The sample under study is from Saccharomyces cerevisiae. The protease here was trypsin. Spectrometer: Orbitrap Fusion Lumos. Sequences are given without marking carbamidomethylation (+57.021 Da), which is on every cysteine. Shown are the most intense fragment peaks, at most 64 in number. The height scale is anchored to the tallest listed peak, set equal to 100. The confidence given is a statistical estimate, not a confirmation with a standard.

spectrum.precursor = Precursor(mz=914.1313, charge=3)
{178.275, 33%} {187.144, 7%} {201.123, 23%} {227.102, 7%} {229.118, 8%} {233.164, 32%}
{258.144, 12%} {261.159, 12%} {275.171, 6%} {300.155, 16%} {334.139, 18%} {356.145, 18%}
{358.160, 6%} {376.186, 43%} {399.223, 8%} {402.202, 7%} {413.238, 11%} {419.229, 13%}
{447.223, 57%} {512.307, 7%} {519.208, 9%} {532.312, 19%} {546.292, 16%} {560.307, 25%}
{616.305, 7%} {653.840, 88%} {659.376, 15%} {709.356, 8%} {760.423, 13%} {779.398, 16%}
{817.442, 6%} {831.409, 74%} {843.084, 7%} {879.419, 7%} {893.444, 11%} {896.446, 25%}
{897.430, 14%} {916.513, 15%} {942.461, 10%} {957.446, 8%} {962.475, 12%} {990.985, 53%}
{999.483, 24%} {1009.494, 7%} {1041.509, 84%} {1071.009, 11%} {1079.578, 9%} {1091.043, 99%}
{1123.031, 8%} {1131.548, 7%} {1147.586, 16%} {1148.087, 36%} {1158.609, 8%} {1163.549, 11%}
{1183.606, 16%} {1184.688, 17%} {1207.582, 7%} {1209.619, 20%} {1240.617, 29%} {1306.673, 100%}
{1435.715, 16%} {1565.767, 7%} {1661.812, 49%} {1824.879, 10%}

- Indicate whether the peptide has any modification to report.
  No, nothing to report.

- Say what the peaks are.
  942.461 = y9 | 999.483 = y10 +G | 1209.619 = y12 +PL | 1306.673 = y13 +P | 653.840 = y13(2+) | 1435.715 = y14 +E | 1661.812 = y16 +PE | 831.409 = y16(2+) | 1824.879 = y17 +Y | 962.475 = y18(2+) +V | 990.985 = y19(2+) +G | 1041.509 = y20(2+) +T | 1091.043 = y21(2+) +V | 1147.586 = y22(2+) +I | 1240.617 = y24(2+) +DA | 261.159 = b2 +LF | 376.186 = b3 +D | 447.223 = b4 +A | 560.307 = b5 +I | 659.376 = b6 +V | 760.423 = b7 +T | 817.442 = b8 +G | 916.513 = b9 +V | 1079.578 = b10 +Y | 709.356 = y14-H2O(2+) | 1158.609 = b11-H2O | 233.164 = a2 | 419.229 = a4 | 532.312 = a5 | 201.123 = VT internal | 227.102 = PE internal | 258.144 = VTG internal | 300.155 = DAI internal | 334.139 = FDA internal | 356.145 = PEE internal | 399.223 = DAIV internal | 519.208 = YPEE internal | 1148.087 = y22(2+) iso1

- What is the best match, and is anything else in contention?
  LFDAIVTGVYPEEPPLGGGSSTSYRK - very strong

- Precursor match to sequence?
  Error in ppm: -1.3 (calculated m/z 914.1325).